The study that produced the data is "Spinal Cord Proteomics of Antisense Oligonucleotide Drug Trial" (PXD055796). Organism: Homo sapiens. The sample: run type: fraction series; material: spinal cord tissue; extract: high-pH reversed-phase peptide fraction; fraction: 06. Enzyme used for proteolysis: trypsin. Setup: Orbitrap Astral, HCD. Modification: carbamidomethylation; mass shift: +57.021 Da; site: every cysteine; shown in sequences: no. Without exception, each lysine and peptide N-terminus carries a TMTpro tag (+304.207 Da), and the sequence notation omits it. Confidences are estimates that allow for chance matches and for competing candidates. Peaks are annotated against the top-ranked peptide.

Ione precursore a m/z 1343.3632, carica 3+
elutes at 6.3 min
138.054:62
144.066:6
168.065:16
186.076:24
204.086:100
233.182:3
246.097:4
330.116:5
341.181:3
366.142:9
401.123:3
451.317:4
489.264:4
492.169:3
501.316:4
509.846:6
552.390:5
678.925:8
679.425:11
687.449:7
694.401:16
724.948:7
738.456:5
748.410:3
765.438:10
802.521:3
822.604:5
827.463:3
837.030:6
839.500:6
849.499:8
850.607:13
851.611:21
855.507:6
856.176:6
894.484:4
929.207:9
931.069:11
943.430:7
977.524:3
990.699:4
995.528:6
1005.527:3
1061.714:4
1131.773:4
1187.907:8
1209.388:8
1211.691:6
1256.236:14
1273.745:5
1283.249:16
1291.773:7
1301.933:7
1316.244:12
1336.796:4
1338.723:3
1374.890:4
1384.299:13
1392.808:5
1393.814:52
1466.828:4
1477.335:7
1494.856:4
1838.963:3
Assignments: 451.32: y1, 694.40: y3, 765.44: y4, 894.48: y5, 995.53: y6, 850.61: b2, 509.85: b4 2+, 1131.77: b5, 687.45: b7 2+, 748.41: y4-NH3, 977.52: y6-H2O, 489.26: y6-H2O 2+, 678.93: b7-NH3 2+, 822.60: a2, 138.05: HexNAc fragment oxonium, 144.07: HexNAc fragment oxonium, 168.07: HexNAc-2H2O oxonium, 186.08: HexNAc-H2O oxonium, 204.09: HexNAc oxonium, 366.14: HexHexNAc oxonium, 929.21: Y1 3+, 1291.77: Y0 2+, 1494.86: Y2 2+, 679.43: b7-NH3 2+ iso1
Proposed peptides:
1. KIPAINQTITEANEK plus an N-glycan near 1445 Da; its composition is open, taking the precursor as the M+1 isotope peak: fairly confident, 90%
Neutral mass: 4027.068 Da